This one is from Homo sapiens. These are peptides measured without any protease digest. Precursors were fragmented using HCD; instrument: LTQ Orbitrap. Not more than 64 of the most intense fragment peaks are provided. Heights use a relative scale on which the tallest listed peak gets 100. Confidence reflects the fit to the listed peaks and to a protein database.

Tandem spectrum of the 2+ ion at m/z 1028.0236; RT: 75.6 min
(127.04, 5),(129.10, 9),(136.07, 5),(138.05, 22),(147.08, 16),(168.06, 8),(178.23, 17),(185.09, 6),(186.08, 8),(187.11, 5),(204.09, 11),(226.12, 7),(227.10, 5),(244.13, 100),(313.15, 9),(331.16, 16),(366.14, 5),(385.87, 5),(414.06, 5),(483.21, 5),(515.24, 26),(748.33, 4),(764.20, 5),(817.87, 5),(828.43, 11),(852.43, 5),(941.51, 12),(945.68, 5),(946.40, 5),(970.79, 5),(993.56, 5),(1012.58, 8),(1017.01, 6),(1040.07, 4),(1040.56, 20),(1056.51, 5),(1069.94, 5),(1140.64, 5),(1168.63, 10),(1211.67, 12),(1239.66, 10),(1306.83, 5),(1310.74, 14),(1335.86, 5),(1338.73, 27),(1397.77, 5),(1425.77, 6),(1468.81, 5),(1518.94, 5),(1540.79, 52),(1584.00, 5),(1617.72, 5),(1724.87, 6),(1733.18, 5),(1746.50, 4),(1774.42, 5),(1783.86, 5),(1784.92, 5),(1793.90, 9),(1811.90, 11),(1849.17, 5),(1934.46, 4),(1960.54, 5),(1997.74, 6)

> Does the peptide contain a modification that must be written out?
No, none.

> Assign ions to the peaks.
147.08: y1; 244.13: y2; 331.16: y3; 515.24: y5; 941.51: b8; 1040.56: b9; 1168.63: b10; 1239.66: b11; 1338.73: b12; 1425.77: b13; 1540.79: b14; 1724.87: b16; 1811.90: b17; 226.12: y2-H2O; 227.10: y2-NH3; 313.15: y3-H2O; 1793.90: b17-H2O; 1012.58: a9; 1140.64: a10; 1211.67: a11; 1310.74: a12; 1397.77: a13; 185.09: int PS; 187.11: int VS

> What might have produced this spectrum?
#1 NVERLSELVQAVSDPSSPQ (prob. 0.99)